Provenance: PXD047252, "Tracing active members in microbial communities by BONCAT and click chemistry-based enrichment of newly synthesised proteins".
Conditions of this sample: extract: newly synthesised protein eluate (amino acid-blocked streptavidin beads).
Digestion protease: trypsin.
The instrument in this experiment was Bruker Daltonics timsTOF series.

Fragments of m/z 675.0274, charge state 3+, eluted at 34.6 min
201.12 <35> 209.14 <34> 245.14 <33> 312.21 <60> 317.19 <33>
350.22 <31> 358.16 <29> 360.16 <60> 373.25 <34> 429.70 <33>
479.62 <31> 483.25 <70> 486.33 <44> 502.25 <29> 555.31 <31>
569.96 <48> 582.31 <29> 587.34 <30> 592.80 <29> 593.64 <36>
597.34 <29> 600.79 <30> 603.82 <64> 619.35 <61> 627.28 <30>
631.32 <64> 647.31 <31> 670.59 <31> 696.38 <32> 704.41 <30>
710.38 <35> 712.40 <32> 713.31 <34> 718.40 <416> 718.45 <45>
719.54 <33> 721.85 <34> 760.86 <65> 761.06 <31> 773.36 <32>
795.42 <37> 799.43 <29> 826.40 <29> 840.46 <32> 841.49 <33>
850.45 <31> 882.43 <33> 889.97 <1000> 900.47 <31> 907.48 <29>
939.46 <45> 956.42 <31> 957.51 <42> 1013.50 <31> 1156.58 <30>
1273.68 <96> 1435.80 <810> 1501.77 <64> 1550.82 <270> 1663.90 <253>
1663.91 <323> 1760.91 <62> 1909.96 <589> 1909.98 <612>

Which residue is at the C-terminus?
Arginine [R].

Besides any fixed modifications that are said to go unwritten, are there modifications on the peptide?
Nope.

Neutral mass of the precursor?
Result 2022.060 Da; calc: (m/z − 1.00728) × 3.

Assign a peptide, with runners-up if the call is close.
LMDIDPTRLEESHIVVR (very strong, 99%)

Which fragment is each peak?
889.97	y15^2
1435.80	y12
1909.98	y16
718.40	y12^2
1663.91	y14
1550.82	y13
760.86	b13-NH3^2
1760.91	y15-H2O
619.35	y10^2
312.21	y5^2
360.16	b3
486.33	y4
373.25	y3
555.31	y14^3
592.80	b10^2